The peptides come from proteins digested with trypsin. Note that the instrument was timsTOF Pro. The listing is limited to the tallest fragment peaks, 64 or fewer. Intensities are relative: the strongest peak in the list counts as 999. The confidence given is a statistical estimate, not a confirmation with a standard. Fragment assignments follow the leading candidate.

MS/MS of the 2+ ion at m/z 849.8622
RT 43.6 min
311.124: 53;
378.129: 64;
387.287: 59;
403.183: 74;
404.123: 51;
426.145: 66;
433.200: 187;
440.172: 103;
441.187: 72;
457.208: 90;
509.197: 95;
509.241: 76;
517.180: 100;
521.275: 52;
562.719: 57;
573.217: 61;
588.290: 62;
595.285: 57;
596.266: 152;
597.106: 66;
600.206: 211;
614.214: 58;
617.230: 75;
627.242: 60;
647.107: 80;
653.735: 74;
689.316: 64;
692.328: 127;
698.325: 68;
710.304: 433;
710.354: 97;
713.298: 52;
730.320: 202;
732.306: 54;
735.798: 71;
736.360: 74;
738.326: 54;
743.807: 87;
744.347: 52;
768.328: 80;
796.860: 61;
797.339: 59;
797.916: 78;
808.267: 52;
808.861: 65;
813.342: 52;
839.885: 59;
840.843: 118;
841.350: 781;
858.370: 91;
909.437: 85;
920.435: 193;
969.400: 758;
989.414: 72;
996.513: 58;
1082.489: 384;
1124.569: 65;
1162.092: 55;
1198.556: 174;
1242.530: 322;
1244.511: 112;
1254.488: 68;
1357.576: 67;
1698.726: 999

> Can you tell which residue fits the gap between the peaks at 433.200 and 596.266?
The observed gap, 163.066, agrees with the residue mass of tyrosine (Y), 163.063.

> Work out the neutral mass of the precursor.
1697.710 Da, where the mass equals 2 times (m/z − 1.00728).

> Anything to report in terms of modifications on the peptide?
Yes. Modification(s): carbamidomethylation on C6.

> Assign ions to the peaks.
y3 +EER (433.20); y4 +Y (596.27); y5 +N (710.30); y6 +M (841.35); y7 +Q (969.40); y8 +L (1082.49); y9 +C[+57.0215] (1242.53); b5 (457.21); b6 +C[+57.0215] (617.23); b7 +L (730.32); b8 +Q (858.37); b9 +M (989.41); b5-17 (440.17); b6-17 (600.21); b7-17 (713.30); parent-18^2 (840.84); internal-ENC[+57.0215] (404.12)

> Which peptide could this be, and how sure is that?
GGVENC[+57.0215]LQMNYEER
ID confidence: confident

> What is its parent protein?
C-type lectin domain-containing protein (LOC116046618, A0A8C9Z4X0, Sander lucioperca), residues 168 to 181.

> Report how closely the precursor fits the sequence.
The calculated value is m/z 849.8642, and the resulting error is -2.3 ppm.